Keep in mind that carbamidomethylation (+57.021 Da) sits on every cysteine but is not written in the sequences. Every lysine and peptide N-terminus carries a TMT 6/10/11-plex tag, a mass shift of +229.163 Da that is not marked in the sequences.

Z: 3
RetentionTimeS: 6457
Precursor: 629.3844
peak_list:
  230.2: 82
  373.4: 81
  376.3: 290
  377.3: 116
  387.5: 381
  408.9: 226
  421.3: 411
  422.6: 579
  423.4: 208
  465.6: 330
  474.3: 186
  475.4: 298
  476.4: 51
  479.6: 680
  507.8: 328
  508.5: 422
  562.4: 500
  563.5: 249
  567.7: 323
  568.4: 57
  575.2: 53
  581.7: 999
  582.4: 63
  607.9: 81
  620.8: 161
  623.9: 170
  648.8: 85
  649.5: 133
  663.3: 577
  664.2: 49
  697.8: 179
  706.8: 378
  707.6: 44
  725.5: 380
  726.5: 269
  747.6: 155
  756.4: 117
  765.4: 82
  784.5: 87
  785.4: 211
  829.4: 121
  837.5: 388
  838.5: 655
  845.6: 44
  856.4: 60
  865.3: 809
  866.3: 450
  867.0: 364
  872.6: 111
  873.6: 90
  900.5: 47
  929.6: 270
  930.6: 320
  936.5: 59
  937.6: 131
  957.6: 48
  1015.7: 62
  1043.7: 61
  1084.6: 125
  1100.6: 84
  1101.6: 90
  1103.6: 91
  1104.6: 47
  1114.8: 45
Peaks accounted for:
376.3 y(1)
475.4 y(2)
562.4 y(3)
725.5 y(4)
872.6 y(5)
929.6 y(6)
465.6 y(6)²⁺
387.5 b(3)²⁺
957.6 b(5)
479.6 b(5)²⁺
507.8 b(6)²⁺
581.7 b(7)²⁺
663.3 b(8)²⁺
706.8 b(9)²⁺
756.4 b(10)²⁺ or b(3)-NH3
476.4 y(2) M+1
563.5 y(3) M+1
Possible peptides:
- KGEAIGFYSVK | firm
Elemental formula: C80[13C]12H147N16[15N]3O22; Monoisotopic mass: 1885.1282 Da; Precursor error: +1.7 ppm; Bond coverage: 7 of 10; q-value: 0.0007; Protein: Soluble lamin-associated protein of 75 kDa (FAM169A, Q9Y6X4); Protein's organism: Homo sapiens

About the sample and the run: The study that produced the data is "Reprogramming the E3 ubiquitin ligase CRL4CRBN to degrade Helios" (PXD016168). Sample organism: Homo sapiens. Conditions of this sample: run type: fraction series; strain: Jurkat; material: cells; health: T-cell acute lymphoblastic leukemia cell line; time: 4 hours; tmt channels: vehicle (DMSO) x3, ALV1 1 µM, ALV2 1 µM; fraction: 13. Proteins were proteolysed with trypsin. Spectra were acquired by CID fragmentation; the instrument was Orbitrap Fusion Lumos. The fragment scans are low resolution (about ±0.5 m/z).